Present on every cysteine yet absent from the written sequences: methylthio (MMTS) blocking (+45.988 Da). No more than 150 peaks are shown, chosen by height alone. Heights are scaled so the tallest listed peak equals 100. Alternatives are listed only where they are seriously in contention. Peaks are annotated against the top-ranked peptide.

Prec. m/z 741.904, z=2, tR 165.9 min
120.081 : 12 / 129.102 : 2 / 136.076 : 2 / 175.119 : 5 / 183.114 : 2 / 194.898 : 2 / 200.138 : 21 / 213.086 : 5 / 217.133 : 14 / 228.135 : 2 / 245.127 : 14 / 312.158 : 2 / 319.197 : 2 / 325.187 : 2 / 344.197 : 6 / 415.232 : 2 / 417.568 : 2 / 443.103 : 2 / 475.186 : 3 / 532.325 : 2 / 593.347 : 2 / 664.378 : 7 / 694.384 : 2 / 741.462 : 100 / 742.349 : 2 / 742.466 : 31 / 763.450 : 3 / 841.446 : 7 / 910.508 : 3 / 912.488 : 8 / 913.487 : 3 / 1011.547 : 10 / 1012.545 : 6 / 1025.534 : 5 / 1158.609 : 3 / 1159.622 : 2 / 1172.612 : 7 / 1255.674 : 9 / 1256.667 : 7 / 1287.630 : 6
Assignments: 120.08 -> imm. F; 129.10 -> y1-18; 200.14 -> a2; 217.13 -> internal-PF-28; 228.14 -> b2; 245.13 -> internal-PF; 319.20 -> y3; 325.19 -> b3; 344.20 -> internal-PFV; 415.23 -> internal-PFVA; 694.38 -> y6; 841.45 -> y7; 912.49 -> y8; 913.49 -> y8 13C; 1011.55 -> y9; 1012.55 -> y9 13C; 1158.61 -> y10; 1159.62 -> y10 13C; 1255.67 -> y11; 1256.67 -> y11 13C
Match: NLPFVAFFVEATK (0.99)
PTMs: none
Calculated mass: 1481.7919 Da
Matched intensity: 41%
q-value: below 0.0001
Organism: Saccharomyces cerevisiae
Observed mass: 1481.793 Da
Residues the ladder does not order: N1-L2, F8-E10, A11-K13

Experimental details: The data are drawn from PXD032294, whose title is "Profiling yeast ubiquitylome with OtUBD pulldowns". Species: Saccharomyces cerevisiae. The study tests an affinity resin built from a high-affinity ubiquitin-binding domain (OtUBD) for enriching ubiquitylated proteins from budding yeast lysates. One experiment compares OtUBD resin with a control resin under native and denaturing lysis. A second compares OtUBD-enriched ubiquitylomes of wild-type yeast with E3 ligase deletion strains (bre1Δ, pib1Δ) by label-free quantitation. The sample: material: whole cell lysate, affinity pulldown eluate; medium: YPD; time: mid-exponential phase. Protein digestion was performed with trypsin. Which instrument? Q Exactive.